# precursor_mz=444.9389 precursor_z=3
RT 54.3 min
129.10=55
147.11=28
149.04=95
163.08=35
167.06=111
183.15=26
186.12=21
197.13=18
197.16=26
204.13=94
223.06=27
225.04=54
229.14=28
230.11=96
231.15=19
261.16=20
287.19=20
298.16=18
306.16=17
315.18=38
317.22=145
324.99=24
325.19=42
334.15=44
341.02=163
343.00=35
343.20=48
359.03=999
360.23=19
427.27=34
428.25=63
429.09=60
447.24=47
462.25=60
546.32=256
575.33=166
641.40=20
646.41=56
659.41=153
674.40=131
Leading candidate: KWFLVITQLGK 99%
Modifications: none | Backbone bonds with an ion: 8 of 10 | From protein: AT13539p (BcDNA:AT13539, Q9VPP7) | Location: 36-46 | Taxon: Drosophila melanogaster | Measured neutral mass: 1331.795 Da
Peak annotations: 129.10 y1-H2O, 147.11 y1, 186.12 y2-H2O, 204.13 y2, 287.19 a2, 298.16 b2-NH3, 315.18 b2, 317.22 y3, 325.19 internal ITQ-H2O, 343.20 internal ITQ, 360.23 internal FLV, 427.27 y4-H2O, 428.25 y4-NH3, 447.24 internal WFL, 462.25 b3, 546.32 y5, 575.33 b4, 641.40 y6-H2O, 646.41 a5, 659.41 y6, 674.40 b5

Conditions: The material is from Drosophila melanogaster. Ovaries lysed in SDS, acetone precipitated, urea denatured, reduced, alkylated, trypsin digested; biotinylated peptides enriched on streptavidin beads and eluted with acetonitrile/TFA; label-free LC-MS/MS on Orbitrap Eclipse. Recorded for this sample: material: ovary; genotype: transgenic Zucchini-TurboID; treatment: bait: Zucchini-TurboID; extract: streptavidin-enriched biotinylated peptides. Proteins were proteolysed with trypsin. The peptide ions were fragmented by HCD; the mass spectrometer was Orbitrap Eclipse.